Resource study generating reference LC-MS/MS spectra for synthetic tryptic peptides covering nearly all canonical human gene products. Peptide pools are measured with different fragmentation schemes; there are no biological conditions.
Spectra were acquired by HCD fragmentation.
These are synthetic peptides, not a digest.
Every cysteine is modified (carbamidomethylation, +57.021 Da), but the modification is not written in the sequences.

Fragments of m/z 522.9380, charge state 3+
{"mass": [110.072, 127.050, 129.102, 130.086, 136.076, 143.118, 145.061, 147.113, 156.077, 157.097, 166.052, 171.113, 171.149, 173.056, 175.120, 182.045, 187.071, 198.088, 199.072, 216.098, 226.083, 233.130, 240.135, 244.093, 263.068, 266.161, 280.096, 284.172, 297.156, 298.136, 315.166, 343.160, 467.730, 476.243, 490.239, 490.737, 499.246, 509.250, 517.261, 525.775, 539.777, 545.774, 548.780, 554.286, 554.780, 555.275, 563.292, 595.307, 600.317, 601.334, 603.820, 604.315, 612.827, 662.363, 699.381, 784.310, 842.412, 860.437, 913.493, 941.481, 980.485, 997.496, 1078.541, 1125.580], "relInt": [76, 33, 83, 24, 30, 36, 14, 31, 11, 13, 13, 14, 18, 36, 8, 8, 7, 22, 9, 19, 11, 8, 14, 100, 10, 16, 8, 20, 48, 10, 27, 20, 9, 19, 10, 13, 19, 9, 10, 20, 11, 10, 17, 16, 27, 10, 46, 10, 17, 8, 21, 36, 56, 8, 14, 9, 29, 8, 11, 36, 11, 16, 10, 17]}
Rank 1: GDAVVGASLRDQNHK - high
Elemental formula: C64H107N23O23; Theoretical neutral mass: 1565.7910 Da; Error: +0.7 ppm; Matched intensity: 61%; Cleavages seen: 6 of 14; Order not fixed by the main ion series: G1-D2, G6-N13
Identified fragments:
244.093  b3+
129.102  y1-H2O+
110.072  imm(H)
612.827  y11++
563.292  y10++
143.118  AV-CO internal
173.056  b2+
604.315  y11-NH3++
147.113  y1+
554.780  y10-NH3++
315.166  a4+
130.086  y1-NH3+
603.820  y11-H2O++
343.160  b4+
284.172  y2+
525.775  y9-H2O++
216.098  a3+
1125.580  y10+
266.161  y2-H2O+
554.286  y10-H2O++
145.061  a2+
171.113  AV internal
157.097  VG internal
226.083  b3-H2O+
980.485  y8-NH3+
517.261  prec-NH3+++
509.250  y4-NH3+
662.363  y12++
187.071  DA internal